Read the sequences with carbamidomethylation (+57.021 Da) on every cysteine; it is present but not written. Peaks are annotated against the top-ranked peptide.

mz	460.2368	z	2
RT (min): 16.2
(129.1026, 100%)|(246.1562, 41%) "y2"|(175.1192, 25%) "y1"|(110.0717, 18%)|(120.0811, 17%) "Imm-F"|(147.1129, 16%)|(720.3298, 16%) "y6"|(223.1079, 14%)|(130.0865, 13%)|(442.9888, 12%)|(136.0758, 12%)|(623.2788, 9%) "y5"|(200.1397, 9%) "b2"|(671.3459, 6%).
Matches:
1. KAPFDDAR (confidence 99%)
Theoretical neutral mass: 918.4559 Da | Mass error: +3.4 ppm | Explained intensity: 38% | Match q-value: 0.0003 | Neutral mass: 918.459 Da

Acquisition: Protease used: trypsin. The mass spectrometer was Q Exactive.